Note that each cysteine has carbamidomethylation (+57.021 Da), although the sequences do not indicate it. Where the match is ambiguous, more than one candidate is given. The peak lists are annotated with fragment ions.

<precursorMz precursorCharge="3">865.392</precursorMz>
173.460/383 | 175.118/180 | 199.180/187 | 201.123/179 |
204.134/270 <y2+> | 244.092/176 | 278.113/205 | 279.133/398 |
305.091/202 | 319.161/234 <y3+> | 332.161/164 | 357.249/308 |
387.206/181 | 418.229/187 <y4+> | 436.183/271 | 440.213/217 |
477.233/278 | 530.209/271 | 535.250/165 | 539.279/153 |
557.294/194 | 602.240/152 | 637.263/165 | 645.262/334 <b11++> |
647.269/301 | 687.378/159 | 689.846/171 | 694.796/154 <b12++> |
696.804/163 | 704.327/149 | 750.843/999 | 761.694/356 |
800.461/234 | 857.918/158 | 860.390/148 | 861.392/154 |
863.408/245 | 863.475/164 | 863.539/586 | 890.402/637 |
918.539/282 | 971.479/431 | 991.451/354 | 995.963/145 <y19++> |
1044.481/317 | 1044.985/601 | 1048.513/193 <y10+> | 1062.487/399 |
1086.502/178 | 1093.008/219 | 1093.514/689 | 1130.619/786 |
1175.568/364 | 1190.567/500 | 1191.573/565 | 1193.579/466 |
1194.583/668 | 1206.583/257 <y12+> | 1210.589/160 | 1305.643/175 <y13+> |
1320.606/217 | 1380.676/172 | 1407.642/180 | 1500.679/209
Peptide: YDSTHGTFNHEVSATDDSIVVDGK (confidence 0.90)
PTMs: none; Elemental formula: C110H164N30O43; Calculated monoisotopic mass: 2593.1569 Da; Explained intensity: 10%; Bonds covered: 7 of 23; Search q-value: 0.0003; Residues whose order the peaks leave open: Y1-H5, G6-E11, S13-A14, T15-V20, G23-K24

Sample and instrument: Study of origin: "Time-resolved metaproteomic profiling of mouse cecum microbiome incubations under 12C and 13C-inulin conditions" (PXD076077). Cecal microbial cells incubated anaerobically at 37 °C in 10-fold diluted Gifu medium with 4 g/l inulin or U-13C-inulin; proteins trypsin-digested; label-free DDA LC-MS/MS on Orbitrap Fusion. Enzyme used for proteolysis: trypsin. Fragment spectra were generated by HCD and measured on Orbitrap Fusion.